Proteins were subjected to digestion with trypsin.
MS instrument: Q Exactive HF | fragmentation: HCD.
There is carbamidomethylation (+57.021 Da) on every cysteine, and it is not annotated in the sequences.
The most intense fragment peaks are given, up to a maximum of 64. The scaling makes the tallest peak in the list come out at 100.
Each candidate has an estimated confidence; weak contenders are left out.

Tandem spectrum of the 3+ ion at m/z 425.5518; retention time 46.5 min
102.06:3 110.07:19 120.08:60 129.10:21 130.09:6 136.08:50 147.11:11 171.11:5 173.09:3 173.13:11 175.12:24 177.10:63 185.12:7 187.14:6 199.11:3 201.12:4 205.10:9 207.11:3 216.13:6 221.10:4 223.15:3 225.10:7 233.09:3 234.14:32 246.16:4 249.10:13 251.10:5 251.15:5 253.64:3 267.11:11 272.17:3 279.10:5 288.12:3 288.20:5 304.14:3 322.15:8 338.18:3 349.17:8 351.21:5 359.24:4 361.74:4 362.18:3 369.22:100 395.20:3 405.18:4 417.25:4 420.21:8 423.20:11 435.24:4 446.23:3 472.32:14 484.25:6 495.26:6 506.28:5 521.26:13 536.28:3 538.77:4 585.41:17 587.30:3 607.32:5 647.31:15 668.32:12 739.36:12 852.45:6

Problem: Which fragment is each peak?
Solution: {"y1 +K": 147.11, "y2 +S": 234.14, "y3 +D": 349.17, "y4 +A": 420.21, "y5 +T": 521.26, "y6 +F": 668.32, "y7 +A": 739.36, "y8 +I": 852.45, "y9 2+ +H": 495.26, "y10 2+ +S": 538.77, "y11 2+ +P": 587.30, "b2 +TP": 199.11, "b4 +SH": 423.20, "b5 +I": 536.28, "b6 +A": 607.32, "y1-H2O": 129.10, "y1-NH3": 130.09, "y2-H2O": 216.13, "b4-H2O": 405.18, "a2": 171.11, "a4": 395.20, "internal TAD": 288.12, "internal PSH-H2O": 304.14, "internal PSH": 322.15, "internal SHI": 338.18, "internal PSHI": 435.24, "internal PSHIA": 506.28, "imm(H)": 110.07, "imm(F)": 120.08}

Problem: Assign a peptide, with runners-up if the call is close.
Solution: TPSHIAFTADSK, probability 0.99

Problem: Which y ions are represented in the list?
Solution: y1, y2, y3, y4, y5, y6, y7, y8, y9, y10 and y11.

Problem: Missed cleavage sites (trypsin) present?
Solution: Missed sites: 0.

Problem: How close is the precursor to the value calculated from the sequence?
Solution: Taking 425.5507 as the calculated m/z, the error equals +2.6 ppm.